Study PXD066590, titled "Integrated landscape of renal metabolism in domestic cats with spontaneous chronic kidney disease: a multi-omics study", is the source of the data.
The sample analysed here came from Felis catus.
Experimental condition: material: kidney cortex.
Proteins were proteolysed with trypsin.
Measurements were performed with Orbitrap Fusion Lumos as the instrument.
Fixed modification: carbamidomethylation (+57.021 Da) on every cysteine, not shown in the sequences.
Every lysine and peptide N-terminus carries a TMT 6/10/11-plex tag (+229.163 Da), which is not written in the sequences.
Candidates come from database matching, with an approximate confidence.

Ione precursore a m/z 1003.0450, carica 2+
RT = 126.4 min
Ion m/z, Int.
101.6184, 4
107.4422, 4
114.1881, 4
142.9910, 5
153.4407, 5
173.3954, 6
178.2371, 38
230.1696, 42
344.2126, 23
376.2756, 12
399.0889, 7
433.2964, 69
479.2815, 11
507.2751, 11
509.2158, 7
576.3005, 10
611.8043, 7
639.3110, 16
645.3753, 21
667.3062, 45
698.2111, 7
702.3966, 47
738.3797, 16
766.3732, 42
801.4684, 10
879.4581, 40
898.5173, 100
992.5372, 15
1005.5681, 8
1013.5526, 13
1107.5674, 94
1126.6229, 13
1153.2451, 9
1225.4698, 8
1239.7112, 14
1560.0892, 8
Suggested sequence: NYCVILDPVGPDGK
P(correct): 0.99
Explained intensity: 83%
Observed mass: 2004.075 Da
Residues whose order the peaks leave open: P11-D12
Peaks accounted for: 376.2756 y1; 433.2964 y2; 645.3753 y4; 702.3966 y5; 801.4684 y6; 898.5173 y7; 1013.5526 y8; 1126.6229 y9; 1239.7112 y10; 344.2126 b1; 507.2751 b2; 667.3062 b3; 766.3732 b4; 879.4581 b5; 992.5372 b6; 1107.5674 b7; 479.2815 a2; 639.3110 a3; 738.3797 a4; 230.1696 intact tag